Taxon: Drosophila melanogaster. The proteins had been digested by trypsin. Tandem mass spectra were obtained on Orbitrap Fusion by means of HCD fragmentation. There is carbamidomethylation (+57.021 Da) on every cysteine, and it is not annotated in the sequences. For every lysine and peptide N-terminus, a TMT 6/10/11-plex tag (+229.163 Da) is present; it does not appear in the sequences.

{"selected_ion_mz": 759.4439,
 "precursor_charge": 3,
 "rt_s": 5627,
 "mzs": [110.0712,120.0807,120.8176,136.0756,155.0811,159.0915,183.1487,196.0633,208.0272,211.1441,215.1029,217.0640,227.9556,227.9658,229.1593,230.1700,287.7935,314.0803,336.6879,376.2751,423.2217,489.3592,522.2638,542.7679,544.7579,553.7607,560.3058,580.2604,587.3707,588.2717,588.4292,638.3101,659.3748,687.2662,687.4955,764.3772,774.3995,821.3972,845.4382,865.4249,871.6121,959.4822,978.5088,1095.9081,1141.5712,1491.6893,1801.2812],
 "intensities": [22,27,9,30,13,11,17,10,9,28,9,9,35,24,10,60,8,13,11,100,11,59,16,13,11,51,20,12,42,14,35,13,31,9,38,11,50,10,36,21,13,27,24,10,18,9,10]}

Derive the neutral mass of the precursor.
Applying (m/z − 1.00728) × 3 yields 2275.310 Da.

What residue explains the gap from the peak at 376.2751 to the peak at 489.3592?
Measured gap 113.0841 versus residue mass 113.0841: a match to leucine or isoleucine (L/I).

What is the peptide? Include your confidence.
GCIVDANM[Oxidation]SVLALVVLK [very strong, 99%]

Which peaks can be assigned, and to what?
tag ion	230.1700
y1	376.2751
y2	489.3592
b3	560.3058
y3	588.4292
b4	659.3748
y4	687.4955
b5	774.3995
b6	845.4382
y6	871.6121
b7	959.4822

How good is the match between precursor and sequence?
m/z calculated: 759.4423. Resulting error: +2.2 ppm.